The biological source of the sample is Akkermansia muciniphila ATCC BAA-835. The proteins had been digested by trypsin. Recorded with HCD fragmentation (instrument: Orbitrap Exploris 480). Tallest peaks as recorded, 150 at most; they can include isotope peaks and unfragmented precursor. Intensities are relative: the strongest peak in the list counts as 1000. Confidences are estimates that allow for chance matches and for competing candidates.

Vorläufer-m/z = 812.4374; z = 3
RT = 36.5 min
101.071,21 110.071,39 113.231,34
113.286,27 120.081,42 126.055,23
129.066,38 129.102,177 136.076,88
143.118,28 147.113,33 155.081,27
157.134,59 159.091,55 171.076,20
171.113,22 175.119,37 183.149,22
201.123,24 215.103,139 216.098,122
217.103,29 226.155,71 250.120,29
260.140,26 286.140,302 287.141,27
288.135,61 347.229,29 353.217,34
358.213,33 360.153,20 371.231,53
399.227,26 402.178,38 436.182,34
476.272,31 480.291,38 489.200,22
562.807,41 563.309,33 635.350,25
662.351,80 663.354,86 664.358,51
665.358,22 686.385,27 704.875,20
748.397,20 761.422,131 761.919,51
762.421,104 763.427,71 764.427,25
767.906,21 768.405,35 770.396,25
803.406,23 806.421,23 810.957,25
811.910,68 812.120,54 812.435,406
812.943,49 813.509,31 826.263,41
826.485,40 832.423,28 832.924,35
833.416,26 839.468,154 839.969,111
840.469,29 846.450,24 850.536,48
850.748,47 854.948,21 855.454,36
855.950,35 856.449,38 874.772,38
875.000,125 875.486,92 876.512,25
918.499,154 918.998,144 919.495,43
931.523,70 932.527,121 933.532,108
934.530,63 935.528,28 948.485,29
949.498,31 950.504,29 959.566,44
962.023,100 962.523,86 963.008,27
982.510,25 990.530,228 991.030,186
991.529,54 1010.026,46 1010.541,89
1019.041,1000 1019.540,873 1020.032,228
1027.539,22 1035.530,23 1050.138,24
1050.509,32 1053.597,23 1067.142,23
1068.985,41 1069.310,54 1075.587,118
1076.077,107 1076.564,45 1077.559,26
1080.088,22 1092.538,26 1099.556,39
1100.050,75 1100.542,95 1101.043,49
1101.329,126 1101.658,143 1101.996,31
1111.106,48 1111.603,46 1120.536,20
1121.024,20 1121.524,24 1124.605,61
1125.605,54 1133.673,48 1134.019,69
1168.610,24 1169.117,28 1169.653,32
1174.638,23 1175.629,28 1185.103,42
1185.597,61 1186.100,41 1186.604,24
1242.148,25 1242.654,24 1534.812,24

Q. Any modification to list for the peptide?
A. No, none.

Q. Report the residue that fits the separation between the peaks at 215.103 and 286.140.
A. The match is alanine (A): gap 71.037, residue mass 71.037.

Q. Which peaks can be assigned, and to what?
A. 1019.04 y20++, 1019.54 y20++ M+1, 812.44 parent+++, 286.14 b3, 990.53 y19++, 991.03 y19++ M+1, 839.47 y15++, 918.50 y17++, 919.00 y17++ M+1, 215.10 b2, 761.42 y13++, 875.00 y16++, 216.10 SAG internal, 1075.59 y21++, 839.97 y15++ M+1, 962.02 y18++, 1010.54 y20-NH3++, 962.52 y18++ M+1, 991.53 y19++ M+2, 371.23 a4, 761.92 y13++ M+1, 1111.11 y22++, 1010.03 y20-H2O++, 1111.60 y22++ M+1, 1076.56 y9-H2O, 919.50 y17++ M+2, 120.08 Imm-F, 856.45 b18-NH3++ M+3, 129.07 AG internal, 175.12 y1, 855.45 b18-NH3++ M+1, 855.95 b18-NH3++ M+2, 217.10 SAG internal M+1, 948.49 b20-H2O++, 840.47 y15++ M+2, 143.12 IG-CO internal, 1169.12 y23++ M+1, 287.14 b3 M+1, 399.23 b4, 1077.56 y9-H2O M+1, 201.12 SL internal, 1168.61 y23++, 806.42 parent-H2O+++, 1027.54 b12, 171.11 IG internal, 854.95 b18-NH3++, 101.07 AG-CO internal, 704.88 y12++

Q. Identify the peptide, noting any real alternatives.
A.
- VDAIGGSSAGVIINSEVRTSSLFR, probability 99%

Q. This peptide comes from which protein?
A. ROK family protein (Amuc_0590, B2UPF0), residues 210 to 233.

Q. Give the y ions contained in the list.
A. y1, y12, y13, y15, y16, y17, y18, y19, y20, y21, y22 and y23.